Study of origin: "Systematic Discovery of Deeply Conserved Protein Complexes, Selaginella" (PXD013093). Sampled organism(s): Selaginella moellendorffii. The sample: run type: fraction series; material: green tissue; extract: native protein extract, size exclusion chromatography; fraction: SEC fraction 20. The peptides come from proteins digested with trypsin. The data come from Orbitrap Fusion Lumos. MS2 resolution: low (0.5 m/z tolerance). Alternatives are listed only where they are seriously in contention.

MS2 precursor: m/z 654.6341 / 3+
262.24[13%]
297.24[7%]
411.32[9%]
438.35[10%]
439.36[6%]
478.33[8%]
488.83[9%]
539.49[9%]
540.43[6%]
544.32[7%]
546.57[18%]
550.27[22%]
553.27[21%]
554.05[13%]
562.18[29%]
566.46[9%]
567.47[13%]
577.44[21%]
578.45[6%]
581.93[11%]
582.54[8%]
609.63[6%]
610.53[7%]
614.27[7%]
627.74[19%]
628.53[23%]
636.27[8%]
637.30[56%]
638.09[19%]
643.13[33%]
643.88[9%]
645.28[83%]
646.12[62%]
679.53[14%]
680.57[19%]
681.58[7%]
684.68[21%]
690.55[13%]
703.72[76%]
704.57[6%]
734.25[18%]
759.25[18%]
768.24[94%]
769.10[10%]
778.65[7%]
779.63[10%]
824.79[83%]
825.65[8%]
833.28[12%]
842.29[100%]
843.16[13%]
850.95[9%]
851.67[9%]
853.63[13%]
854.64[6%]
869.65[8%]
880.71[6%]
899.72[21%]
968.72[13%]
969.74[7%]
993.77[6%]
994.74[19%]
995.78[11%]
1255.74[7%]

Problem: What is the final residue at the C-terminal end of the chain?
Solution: That is lysine (K).

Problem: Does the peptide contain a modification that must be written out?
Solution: The answer is no.

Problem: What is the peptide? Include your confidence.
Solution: QWLEDQGHDYIVTDDK (0.99)

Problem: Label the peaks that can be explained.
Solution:
842.29  b14-H2O(2+)
768.24  y13(2+)
824.79  y14(2+)
703.72  y12(2+)
550.27  y14(3+)
684.68  b11-H2O(2+)
577.44  y5
899.72  b15-H2O(2+)
553.27  y9(2+)
994.74  b8
546.57  b9-H2O(2+)
853.63  y7
262.24  y2
968.72  y8
690.55  y6
581.93  y10(2+)
995.78  b8 M+1
411.32  b3-NH3
850.95  b14(2+)
539.49  b4-H2O
488.83  b8-H2O(2+)
478.33  y4
1255.74  b10-NH3
969.74  y8 M+1
297.24  b2-H2O
854.64  y7 M+1
578.45  y5 M+1

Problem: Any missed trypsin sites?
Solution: No site was missed.

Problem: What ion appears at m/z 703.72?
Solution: m/z 703.72 represents y12(2+), namely the last 12 residues (DQGHDYIVTDDK), charge 2+.

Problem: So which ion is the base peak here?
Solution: Assignment for m/z 842.29: b14-H2O(2+), i.e. the first 14 residues (QWLEDQGHDYIVTD), charge 2+ after loss of water.

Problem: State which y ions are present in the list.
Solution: y2, y4, y5, y6, y7, y8, y9, y10, y12, y13 and y14.